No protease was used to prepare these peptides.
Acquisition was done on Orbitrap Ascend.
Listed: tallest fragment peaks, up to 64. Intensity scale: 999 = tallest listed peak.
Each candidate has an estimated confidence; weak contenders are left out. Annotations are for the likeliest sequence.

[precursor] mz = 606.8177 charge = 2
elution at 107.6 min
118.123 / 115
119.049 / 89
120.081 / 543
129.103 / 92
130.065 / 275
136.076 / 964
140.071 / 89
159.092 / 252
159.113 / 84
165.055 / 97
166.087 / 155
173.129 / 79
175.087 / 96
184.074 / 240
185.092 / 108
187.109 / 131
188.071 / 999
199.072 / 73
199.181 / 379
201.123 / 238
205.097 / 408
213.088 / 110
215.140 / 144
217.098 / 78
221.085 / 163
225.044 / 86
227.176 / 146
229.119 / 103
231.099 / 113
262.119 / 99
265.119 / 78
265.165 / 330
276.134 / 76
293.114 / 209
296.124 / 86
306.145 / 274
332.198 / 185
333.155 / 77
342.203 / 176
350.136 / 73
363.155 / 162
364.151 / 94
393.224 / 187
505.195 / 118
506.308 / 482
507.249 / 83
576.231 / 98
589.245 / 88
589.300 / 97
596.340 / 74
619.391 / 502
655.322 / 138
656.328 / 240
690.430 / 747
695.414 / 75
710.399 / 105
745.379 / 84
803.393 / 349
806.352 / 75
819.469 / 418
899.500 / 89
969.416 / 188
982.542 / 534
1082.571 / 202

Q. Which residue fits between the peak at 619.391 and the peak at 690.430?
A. Spacing 71.039 -> alanine (A), residue mass 71.037.

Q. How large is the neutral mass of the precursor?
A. The value is 1211.621 Da, the product of (m/z − 1.00728) and 2.

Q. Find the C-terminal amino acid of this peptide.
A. Phenylalanine (F).

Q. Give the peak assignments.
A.
120.081: immonium F
136.076: immonium Y
166.087: y1
213.088: b2-H2O
231.099: b2
364.151: int. YEA
393.224: y3
505.195: b4-H2O
506.308: y4
576.231: b5-H2O
619.391: y5
690.430: y6
819.469: y7
982.542: y8

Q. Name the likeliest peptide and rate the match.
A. ETYEALLARF (confidence 99%)

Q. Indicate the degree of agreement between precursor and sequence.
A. Theory gives m/z 606.8166; the error is then +1.8 ppm.

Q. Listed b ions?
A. b2.

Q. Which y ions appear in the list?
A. y1, y3, y4, y5, y6, y7 and y8.

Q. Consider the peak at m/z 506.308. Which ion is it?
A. For m/z 506.308, the assignment is y4: the last 4 residues (LARF), charge 1+.